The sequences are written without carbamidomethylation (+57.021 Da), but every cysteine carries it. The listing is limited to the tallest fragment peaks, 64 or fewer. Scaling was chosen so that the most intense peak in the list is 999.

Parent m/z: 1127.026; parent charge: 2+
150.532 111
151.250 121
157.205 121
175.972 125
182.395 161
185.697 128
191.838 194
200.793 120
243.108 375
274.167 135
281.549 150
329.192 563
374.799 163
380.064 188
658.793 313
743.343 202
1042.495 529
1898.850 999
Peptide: ANGLPSGPETASEPGSPYPDGPR
Reliability: toss-up, 60%
Could also be: something else (toss-up, 40%)
Observed mass: 2252.037 Da
Peaks accounted for: 243.108 b3; 329.192 y3; 1042.495 y10

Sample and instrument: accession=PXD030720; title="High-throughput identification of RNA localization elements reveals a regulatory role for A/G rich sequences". The origin of the sample is Mus musculus. Recorded for this sample: material: RNA pull-down eluate from differentiated neuronal cell lysate; extract: desthiobiotinylated RNA affinity purification. The proteins had been digested by trypsin. Spectra were acquired on Q Exactive HF. Fragment peaks have been charge-reduced to 1+ wherever their charge could be determined.